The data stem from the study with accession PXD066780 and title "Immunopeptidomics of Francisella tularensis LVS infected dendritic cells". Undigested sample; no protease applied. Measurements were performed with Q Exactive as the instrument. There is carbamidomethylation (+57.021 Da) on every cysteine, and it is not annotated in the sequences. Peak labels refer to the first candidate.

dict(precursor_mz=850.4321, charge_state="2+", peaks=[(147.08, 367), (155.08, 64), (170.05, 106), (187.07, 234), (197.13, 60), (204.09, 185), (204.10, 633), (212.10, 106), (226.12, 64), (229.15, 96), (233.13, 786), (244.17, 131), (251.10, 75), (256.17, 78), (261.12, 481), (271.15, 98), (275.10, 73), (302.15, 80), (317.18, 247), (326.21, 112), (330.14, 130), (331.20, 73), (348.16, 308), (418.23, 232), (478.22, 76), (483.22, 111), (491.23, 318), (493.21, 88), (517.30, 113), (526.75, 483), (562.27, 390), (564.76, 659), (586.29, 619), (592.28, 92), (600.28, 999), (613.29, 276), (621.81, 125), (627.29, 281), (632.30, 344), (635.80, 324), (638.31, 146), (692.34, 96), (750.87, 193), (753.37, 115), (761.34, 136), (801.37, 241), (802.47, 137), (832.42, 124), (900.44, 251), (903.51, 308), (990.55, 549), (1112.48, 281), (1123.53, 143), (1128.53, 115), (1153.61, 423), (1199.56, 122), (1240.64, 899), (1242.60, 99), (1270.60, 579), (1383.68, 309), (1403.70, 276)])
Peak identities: 147.08: y1; 187.07: y2-NH3; 204.10: y2; 226.12: int(PGA); 256.17: int(AAL); 302.15: b3; 317.18: y3; 564.76: b11^2; 600.28: b12^2; 627.29: b13-NH3^2; 635.80: b13^2; 638.31: b6; 692.34: b14^2; 801.37: b7; 900.44: b8; 1128.53: b11; 1199.56: b12; 1242.60: a13; 1270.60: b13; 1383.68: b14
Best match: FPGAQHYVGGNAALIGQ
Confidence: 0.99
Modifications: none | Formula: C77H114N22O22 | Monoisotopic mass: 1698.8478 Da | Mass error: +1.1 ppm | Protein match: ADP-dependent glucokinase (Adpgk, Q8VDL4) | Neutral mass: 1698.850 Da | Residues the ladder does not order: F1-G3, A4-H6, G9-N11